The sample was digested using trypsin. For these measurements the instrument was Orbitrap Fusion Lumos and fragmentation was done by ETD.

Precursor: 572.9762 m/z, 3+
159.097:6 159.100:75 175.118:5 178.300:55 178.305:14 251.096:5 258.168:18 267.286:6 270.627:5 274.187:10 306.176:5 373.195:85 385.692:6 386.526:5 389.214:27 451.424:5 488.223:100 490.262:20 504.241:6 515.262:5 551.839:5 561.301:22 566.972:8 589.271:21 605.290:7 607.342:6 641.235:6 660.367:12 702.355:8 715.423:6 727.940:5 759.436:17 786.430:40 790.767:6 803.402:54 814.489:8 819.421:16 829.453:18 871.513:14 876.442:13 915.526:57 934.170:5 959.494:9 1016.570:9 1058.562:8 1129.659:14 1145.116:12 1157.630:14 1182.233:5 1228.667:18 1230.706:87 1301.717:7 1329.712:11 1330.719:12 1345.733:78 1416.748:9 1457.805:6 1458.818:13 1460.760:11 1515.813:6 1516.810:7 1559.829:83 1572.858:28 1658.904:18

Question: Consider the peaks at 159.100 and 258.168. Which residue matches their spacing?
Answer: With a residue mass of 99.068, valine (V) matches the gap of 99.068.

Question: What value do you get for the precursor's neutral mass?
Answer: It is 1715.907 Da, since (m/z − 1.00728) × 3 gives that value.

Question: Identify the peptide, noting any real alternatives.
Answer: ENKTAVVVGTITDDVR (confidence 0.99)

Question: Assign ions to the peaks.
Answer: 175.12 y1 | 274.19 y2 | 504.24 y4 | 605.29 y5 | 819.42 y7 | 876.44 y8 | 159.10 z1 | 258.17 z2 | 373.20 z3 | 488.22 z4 | 589.27 z5 | 702.36 z6 | 803.40 z7 | 959.49 z9 | 1058.56 z10 | 1157.63 z11 | 1228.67 z12 | 1329.71 z13 | 1457.81 z14 | 786.43 z15^2 | 389.21 c3 | 490.26 c4 | 561.30 c5 | 660.37 c6 | 759.44 c7 | 915.53 c9 | 1016.57 c10 | 1129.66 c11 | 1230.71 c12 | 1345.73 c13 | 1460.76 c14 | 1559.83 c15 | 1330.72 z13+H | 1458.82 z14+H | 1572.86 z15+H

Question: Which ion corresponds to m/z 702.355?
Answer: You are looking at z6 at m/z 702.355, which corresponds to the last 6 residues (ITDDVR), charge 1+.

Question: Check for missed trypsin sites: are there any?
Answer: 1 left uncut: after K3.

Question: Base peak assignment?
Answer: Ion z4 is the peak at m/z 488.223: the last 4 residues (DDVR), charge 1+.

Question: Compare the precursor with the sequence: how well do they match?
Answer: Calculated m/z: 572.9757; error: +0.8 ppm.